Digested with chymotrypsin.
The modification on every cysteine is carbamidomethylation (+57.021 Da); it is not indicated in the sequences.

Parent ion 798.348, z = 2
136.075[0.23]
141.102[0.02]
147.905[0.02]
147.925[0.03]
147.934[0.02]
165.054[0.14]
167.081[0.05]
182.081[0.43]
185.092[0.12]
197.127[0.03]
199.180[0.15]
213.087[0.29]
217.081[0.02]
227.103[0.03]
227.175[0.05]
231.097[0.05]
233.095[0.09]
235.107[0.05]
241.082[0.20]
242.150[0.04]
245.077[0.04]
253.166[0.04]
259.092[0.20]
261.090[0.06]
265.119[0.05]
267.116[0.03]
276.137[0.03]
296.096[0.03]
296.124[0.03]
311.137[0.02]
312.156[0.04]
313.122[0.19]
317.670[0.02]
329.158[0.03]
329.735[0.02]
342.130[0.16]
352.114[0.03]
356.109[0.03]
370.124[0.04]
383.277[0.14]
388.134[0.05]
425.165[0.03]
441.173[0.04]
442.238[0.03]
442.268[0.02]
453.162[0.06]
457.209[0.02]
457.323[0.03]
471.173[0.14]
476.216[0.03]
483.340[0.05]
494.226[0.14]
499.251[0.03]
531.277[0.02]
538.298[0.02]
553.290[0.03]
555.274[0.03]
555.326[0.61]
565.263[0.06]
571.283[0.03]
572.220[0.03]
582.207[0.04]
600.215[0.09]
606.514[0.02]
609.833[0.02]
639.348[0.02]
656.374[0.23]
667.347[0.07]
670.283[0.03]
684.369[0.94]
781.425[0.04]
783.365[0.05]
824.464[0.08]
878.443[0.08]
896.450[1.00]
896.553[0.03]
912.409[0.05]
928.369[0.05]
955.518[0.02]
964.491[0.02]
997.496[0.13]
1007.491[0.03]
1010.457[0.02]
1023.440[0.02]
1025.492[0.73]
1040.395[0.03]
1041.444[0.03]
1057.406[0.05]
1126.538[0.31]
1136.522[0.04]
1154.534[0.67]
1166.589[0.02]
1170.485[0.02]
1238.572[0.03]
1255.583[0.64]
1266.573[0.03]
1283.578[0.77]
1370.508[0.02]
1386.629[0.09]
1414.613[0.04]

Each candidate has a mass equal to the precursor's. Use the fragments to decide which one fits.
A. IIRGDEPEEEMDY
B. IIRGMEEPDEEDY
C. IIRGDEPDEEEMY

C, i.e. IIRGDEPDEEEMY. How many b and y ions does each candidate match? 7 for A, 4 for B and 12 for C.

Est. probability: 0.99
Peaks accounted for:
- 896.450: b8
- 684.369: b6
- 1283.578: b11
- 1025.492: b9
- 1154.534: b10
- 1255.583: a11
- 555.326: b5
- 182.081: y1
- 1126.538: a10
- 213.087: int PD
- 656.374: a6
- 136.075: imm. Y
- 241.082: int EE-H2O
- 259.092: int EE
- 313.122: y2
- 342.130: int DEP
- 199.180: a2
- 471.173: int EPDE
- 383.277: b3
- 997.496: a9
- 185.092: int PD-CO
- 600.215: int PDEEE
- 233.095: int EM-CO
- 1386.629: a12
- 878.443: b8-H2O
- 667.347: b6-NH3
- 261.090: int EM
- 231.097: int EE-CO
- 227.175: b2
- 388.134: int EEE
- 781.425: b7
- 1414.613: b12
- 370.124: int EEE-H2O
- 1136.522: b10-H2O
- 245.077: int DE
- 227.103: int EP
- 329.158: int RGD
- 538.298: b5-NH3
- 217.081: int DE-CO